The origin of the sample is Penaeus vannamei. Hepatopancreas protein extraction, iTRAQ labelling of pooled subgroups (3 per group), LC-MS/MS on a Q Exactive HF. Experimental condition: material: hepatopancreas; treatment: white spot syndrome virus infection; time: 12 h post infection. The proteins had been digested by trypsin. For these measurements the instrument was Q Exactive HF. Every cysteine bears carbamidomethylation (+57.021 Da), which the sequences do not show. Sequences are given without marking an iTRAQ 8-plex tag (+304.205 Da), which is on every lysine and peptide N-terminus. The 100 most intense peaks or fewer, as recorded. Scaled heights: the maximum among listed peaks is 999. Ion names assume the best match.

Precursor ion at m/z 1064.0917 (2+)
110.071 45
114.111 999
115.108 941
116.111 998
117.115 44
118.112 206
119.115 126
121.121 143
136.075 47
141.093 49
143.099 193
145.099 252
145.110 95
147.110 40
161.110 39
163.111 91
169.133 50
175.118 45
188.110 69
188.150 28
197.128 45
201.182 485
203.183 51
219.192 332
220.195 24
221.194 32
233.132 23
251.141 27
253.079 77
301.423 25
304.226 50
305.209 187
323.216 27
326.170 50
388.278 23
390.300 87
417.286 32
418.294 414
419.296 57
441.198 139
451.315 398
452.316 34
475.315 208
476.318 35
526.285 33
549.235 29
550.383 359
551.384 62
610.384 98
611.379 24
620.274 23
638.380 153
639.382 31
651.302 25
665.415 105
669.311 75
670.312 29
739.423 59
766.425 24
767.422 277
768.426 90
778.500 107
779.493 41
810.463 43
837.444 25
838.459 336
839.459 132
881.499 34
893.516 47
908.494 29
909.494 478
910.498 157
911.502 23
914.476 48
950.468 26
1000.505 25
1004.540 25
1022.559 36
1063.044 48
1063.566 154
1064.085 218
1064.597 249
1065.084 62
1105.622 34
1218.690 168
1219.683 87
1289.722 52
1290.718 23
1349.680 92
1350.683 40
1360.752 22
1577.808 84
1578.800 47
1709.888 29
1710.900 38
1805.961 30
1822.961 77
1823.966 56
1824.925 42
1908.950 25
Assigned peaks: 451.315 y(1), 550.383 y(2), 665.415 y(3), 778.500 y(4), 893.516 y(5), 1022.559 y(6), 1218.690 y(8), 1289.722 y(9), 1360.752 y(10), 1709.888 y(13), 418.294 b(1), 475.315 b(2), 638.380 b(3), 767.422 b(4), 838.459 b(5), 909.494 b(6), 1105.622 b(8), 1349.680 b(10), 1577.808 b(12), 1004.540 y(6)-H2O, 390.300 a(1), 610.384 a(3), 739.423 a(4), 810.463 a(5), 881.499 a(6), 1064.085 precursor²⁺, 169.133 internal PV-CO, 197.128 internal PV, 326.170 internal PVE, 441.198 internal PVED, 669.311 internal PVEDID, 136.075 immonium Y, 114.111 reporter, 115.108 reporter, 116.111 reporter, 117.115 reporter, 118.112 reporter, 119.115 reporter, 121.121 reporter, 419.296 b(1) M+1, 452.316 y(1) M+1, 476.318 b(2) M+1, 551.384 y(2) M+1, 639.382 b(3) M+1, 670.312 internal PVEDID M+1, 768.426 b(4) M+1, 839.459 b(5) M+1, 910.498 b(6) M+1, 911.502 b(6) M+2, 1219.683 y(8) M+1, 1290.718 y(9) M+1, 1350.683 b(10) M+1, 1578.800 b(12) M+1, 1710.900 y(13) M+1
Assignment: LGYEAAPVEDIDVK
Match probability: 0.99
PTMs: only the fixed ones; Elemental formula: C82[13C]14H155N21[15N]2O30; Error: -1.5 ppm; Explained intensity: 72%; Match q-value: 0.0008; Protein match: Putative E1b-55kD-associated protein (C7M84_014819, A0A3R7SMF4); Taxon: Penaeus vannamei